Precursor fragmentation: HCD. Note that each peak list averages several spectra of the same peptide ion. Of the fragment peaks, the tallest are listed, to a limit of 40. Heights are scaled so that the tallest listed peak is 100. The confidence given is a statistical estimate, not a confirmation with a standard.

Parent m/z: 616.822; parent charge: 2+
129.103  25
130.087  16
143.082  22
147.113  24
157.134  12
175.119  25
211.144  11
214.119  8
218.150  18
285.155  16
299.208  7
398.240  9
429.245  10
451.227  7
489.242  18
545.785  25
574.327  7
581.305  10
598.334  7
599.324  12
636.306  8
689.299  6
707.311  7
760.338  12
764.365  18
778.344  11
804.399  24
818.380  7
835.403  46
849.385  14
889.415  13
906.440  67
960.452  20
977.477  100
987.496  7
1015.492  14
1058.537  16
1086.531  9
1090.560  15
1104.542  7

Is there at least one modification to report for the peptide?
Yes. Reportable: a sodium ion in place of a proton on the C-terminus.

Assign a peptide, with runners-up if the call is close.
AAIAAAQANPNAK, carrying a sodium ion in place of a proton (+21.982 Da) at an undetermined site - near certain

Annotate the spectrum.
- 451.23: y4
- 636.31: y6
- 764.37: y7
- 835.40: y8
- 906.44: y9
- 977.48: y10
- 489.24: y10++
- 1090.56: y11
- 545.79: y11++
- 581.31: y12++
- 143.08: b2
- 398.24: b5
- 818.38: y8-NH3
- 889.42: y9-NH3
- 960.45: y10-NH3
- 214.12: int. AAA